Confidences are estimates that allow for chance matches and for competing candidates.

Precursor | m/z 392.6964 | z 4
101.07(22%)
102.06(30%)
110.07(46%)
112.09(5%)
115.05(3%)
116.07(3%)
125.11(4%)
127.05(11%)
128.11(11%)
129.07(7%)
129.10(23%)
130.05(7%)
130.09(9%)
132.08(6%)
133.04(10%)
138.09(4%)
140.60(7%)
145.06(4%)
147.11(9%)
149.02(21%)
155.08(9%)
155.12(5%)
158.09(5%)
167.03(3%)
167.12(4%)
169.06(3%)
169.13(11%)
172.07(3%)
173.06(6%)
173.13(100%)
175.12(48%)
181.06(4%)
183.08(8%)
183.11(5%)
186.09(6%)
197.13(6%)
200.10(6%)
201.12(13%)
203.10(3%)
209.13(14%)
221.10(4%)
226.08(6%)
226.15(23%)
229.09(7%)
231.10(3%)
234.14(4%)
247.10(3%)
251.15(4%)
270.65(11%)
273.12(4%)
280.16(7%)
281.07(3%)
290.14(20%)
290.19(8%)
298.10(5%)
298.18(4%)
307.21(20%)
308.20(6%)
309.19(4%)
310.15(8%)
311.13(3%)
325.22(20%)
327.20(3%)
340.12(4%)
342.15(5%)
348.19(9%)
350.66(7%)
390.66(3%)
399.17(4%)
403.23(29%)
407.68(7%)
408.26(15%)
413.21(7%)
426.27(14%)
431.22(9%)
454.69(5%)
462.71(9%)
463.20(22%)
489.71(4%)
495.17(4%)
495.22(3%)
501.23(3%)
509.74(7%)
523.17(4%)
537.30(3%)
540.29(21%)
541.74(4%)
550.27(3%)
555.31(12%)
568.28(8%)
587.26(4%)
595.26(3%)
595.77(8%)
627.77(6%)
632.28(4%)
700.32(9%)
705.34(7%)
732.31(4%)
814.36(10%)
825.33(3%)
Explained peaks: 175.12 -> y1 +R, 290.14 -> y2 +D, 403.23 -> y3 +L, 540.29 -> y4 +H, 270.65 -> y4^2, 700.32 -> y5 +C[+57.0215], 350.66 -> y5^2, 814.36 -> y6 +N, 407.68 -> y6^2, 226.15 -> b2 +KP, 325.22 -> b3 +V, 426.27 -> b4 +T, 555.31 -> b5 +E, 158.09 -> y1-17, 273.12 -> y2-17, 342.15 -> y5-17^2, 399.17 -> y6-17^2, 462.71 -> y7-18^2, 463.20 -> y7-17^2, 209.13 -> b2-17, 307.21 -> b3-18, 308.20 -> b3-17, 408.26 -> b4-18, 537.30 -> b5-18, 280.16 -> internal-PVT-18, 298.18 -> internal-PVT, 101.07 -> Imm-Q, 102.06 -> Imm-E, 110.07 -> Imm-H, 112.09 -> Imm-R-17, 133.04 -> Imm-C(cam)
Suggested sequence: KPVTEAQNC[+57.0215]HLDR
Posterior probability: 99%
Modified residues: carbamidomethylation on C9; Formula: C64H106N22O22S; Precursor error: -0.5 ppm

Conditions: The sample was prepared from Rattus norvegicus. Sample conditions: method: nanoLC-MS/MS, data-dependent acquisition, label-free. Digestion was done with trypsin.